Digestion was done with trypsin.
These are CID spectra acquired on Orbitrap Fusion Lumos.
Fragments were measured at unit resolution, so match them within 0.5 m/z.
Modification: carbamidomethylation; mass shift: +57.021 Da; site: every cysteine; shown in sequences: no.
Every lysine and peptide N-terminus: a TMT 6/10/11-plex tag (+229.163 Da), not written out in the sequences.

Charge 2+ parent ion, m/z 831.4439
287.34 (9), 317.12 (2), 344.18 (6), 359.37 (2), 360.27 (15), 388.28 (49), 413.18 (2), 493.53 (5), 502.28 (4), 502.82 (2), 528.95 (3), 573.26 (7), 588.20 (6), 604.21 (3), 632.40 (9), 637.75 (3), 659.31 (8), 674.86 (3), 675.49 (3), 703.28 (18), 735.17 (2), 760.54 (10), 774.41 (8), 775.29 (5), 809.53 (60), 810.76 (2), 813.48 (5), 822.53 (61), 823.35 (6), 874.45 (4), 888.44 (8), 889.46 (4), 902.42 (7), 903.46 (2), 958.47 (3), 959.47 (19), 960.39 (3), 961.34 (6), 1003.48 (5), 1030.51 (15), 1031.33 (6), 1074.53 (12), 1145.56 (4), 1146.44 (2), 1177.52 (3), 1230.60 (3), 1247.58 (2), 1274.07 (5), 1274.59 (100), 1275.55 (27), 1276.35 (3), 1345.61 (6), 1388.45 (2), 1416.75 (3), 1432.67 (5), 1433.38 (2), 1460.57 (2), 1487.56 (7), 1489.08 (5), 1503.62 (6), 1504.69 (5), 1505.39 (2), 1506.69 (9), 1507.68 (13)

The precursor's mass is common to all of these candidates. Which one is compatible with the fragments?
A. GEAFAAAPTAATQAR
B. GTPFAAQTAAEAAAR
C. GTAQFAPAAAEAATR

The answer is B. Matched b and y fragment ions: 5 for A, 22 for B and 7 for C.

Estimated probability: 99%
Ions assigned:
  317.12 y3 +AAR
  588.20 y6 +AEA
  659.31 y7 +A
  760.54 y8 +T
  888.44 y9 +Q
  959.47 y10 +A
  1030.51 y11 +A
  1177.52 y12 +F
  1274.59 y13 +P
  287.34 b1 +G
  632.40 b4 +TPF
  703.28 b5 +A
  774.41 b6 +A
  902.42 b7 +Q
  1003.48 b8 +T
  1074.53 b9 +A
  1145.56 b10 +A
  1345.61 b12 +EA
  1416.75 b13 +A
  1487.56 b14 +A
  360.27 a2
  604.21 a4
  675.49 a5
  874.45 a7
  388.28 y4 or b2
  822.53 prec-H2O^2
  889.46 y9 isotope
  903.46 b7 isotope
  960.39 y10 isotope
  1031.33 y11 isotope
  1146.44 b10 isotope
  1275.55 y13 isotope